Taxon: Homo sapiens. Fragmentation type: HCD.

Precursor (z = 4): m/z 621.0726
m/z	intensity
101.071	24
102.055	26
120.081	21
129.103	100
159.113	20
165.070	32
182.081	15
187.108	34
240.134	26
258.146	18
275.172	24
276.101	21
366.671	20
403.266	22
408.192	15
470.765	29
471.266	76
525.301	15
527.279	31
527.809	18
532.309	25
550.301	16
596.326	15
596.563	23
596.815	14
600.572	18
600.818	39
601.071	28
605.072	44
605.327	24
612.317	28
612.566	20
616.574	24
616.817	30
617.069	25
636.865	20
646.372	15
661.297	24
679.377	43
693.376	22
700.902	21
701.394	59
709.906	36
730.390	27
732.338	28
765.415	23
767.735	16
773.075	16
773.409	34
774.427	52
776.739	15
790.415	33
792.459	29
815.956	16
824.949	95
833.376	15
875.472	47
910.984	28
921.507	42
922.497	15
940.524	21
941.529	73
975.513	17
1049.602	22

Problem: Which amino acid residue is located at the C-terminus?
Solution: Lysine, K.

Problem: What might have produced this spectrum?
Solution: M(+15.99)QQKEATTEQQLKELFEKQK [very high]

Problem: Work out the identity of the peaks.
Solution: y2 at 275.172, y3 at 403.266, y4 at 532.309, y5 at 679.377, y6 at 792.459, y7 at 921.507, y8 at 1049.602, y8(2+) at 525.301, y11(2+) at 709.906, y12(2+) at 774.427, y13(2+) at 824.949, y13(3+) at 550.301, y14(2+) at 875.472, y15(2+) at 910.984, y16(2+) at 975.513, y17(3+) at 693.376, b2 at 276.101, b5 at 661.297, b6 at 732.338, b6(2+) at 366.671, b7 at 833.376, y1-H2O at 129.103, y2-NH3 at 258.146, y10-H2O(2+) at 636.865, y11-H2O(2+) at 700.902, y11-NH3(2+) at 701.394, y12-H2O(2+) at 765.415, b7-H2O(2+) at 408.192, parent-CH4SO(4+) at 605.072, parent-H2O(4+) at 616.574, parent-NH3(4+) at 616.817, imm Q at 101.071, imm E at 102.055, imm F at 120.081, parent-CH4SO(4+)+i at 605.327, parent-NH3(4+)+i at 617.069

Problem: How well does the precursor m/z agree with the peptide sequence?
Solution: We calculate m/z 621.0718, so the error is +1.3 ppm.

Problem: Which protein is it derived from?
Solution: Betaine--homocysteine S-methyltransferase 1 (BHMT, Q93088), residues 383 to 402.

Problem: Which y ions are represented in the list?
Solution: y2, y3, y4, y5, y6, y7, y8, y11, y12, y13, y14, y15, y16 and y17.